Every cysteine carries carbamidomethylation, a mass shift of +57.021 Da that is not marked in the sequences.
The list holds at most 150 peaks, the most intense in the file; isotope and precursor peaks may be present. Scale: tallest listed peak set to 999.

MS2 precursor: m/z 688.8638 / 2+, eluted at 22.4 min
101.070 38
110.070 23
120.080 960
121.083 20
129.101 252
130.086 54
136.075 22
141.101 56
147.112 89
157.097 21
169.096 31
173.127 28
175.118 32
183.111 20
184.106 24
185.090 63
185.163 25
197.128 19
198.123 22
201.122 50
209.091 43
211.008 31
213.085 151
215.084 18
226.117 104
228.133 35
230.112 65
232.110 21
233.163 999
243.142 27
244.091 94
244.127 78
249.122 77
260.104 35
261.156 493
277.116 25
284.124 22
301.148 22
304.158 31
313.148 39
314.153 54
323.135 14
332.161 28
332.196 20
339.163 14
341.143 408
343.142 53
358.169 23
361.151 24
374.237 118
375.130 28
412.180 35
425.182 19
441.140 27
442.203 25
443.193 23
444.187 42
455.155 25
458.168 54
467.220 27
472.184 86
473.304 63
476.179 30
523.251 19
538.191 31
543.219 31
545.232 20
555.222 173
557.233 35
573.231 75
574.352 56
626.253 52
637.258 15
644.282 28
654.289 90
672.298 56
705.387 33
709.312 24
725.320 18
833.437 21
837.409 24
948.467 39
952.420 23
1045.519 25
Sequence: FIAPDQMTVINK (99%)
Calculated monoisotopic mass: 1375.7170 Da
Precursor mass error: -2.8 ppm
Explained intensity: 76%
Measured neutral mass: 1375.713 Da
Peak labels: 101.070 (Q immonium) | 120.080 (F immonium) | 121.083 (F immonium iso1) | 129.101 (y1-H2O) | 130.086 (y1-NH3) | 141.101 (int AP-CO) | 147.112 (y1) | 169.096 (int AP) | 173.127 (int TV-CO) | 183.111 (int TV-H2O) | 185.090 (int PD-CO) | 201.122 (int TV) | 213.085 (int PD) | 228.133 (int IN) | 232.110 (int QM-CO) | 233.163 (a2) | 243.142 (y2-H2O) | 244.091 (int DQ) | 244.127 (y2-NH3) | 260.104 (int QM) | 261.156 (b2) | 284.124 (int APD) | 314.153 (int MTV-H2O) | 332.161 (int MTV) | 332.196 (b3) | 341.143 (int PDQ) | 343.142 (int QMT-H2O) | 361.151 (int QMT) | 374.237 (y3) | 375.130 (int DQM) | 412.180 (int APDQ) | 472.184 (int PDQM) | 473.304 (y4) | 476.179 (int DQMT) | 573.231 (int PDQMT) | 574.352 (y5) | 672.298 (int PDQMTV) | 705.387 (y6) | 833.437 (y7) | 948.467 (y8) | 1045.519 (y9)

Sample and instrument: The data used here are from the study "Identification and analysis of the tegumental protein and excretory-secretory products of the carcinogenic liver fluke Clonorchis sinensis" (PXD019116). Species listed for the study: Rattus norvegicus and Clonorchis sinensis. Sample details: time: adult stage. The protein sample was treated with trypsin for digestion. Which instrument? LTQ Orbitrap Elite.